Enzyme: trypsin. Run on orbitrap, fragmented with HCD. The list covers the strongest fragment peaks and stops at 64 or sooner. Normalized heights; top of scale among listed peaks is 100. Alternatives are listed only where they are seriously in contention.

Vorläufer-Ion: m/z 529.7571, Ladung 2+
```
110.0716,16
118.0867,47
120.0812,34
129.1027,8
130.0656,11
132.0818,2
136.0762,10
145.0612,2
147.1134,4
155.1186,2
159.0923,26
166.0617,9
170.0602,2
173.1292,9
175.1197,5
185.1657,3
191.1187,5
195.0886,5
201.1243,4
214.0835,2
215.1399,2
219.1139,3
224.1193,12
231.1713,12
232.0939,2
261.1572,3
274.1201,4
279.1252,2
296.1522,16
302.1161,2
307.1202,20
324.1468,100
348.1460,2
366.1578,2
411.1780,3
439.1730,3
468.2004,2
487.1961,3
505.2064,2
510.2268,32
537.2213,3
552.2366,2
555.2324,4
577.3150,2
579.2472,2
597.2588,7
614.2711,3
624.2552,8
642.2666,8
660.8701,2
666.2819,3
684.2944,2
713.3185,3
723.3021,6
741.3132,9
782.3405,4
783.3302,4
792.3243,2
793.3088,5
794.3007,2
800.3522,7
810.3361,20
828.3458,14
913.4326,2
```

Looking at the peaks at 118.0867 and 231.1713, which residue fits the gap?
The spacing comes out at 113.0846. That corresponds to leucine or isoleucine (L/I), residue mass 113.0841.

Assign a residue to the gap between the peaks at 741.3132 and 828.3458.
The gap amounts to 87.0326; the matching residue is serine (S) at residue mass 87.0320.

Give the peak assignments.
[(118.0867, "y1 +V"), (231.1713, "y2 +L"), (324.1468, "b2 +WH"), (510.2268, "b3 +W"), (597.2588, "b4 +S"), (684.2944, "b5 +S"), (741.3132, "b6 +G"), (828.3458, "b7 +S"), (579.2472, "b4-H2O"), (666.2819, "b5-H2O"), (723.3021, "b6-H2O"), (810.3361, "b7-H2O"), (296.1522, "a2"), (713.3185, "a6"), (800.3522, "a7"), (145.0612, "int(SG)"), (173.1292, "int(SL-CO)"), (201.1243, "int(SL)"), (214.0835, "int(SSG-H2O)"), (232.0939, "int(SSG)"), (274.1201, "int(WS)"), (411.1780, "int(HWS)"), (110.0716, "imm(H)"), (159.0923, "imm(W)")]

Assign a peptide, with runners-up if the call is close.
WHWSSGSLV
Probability: 0.99

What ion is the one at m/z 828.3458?
m/z 828.3458 is assigned as b7, that is, the first 7 residues (WHWSSGS), charge 1+.

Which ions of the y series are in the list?
y1 and y2.

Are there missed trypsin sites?
Zero missed sites.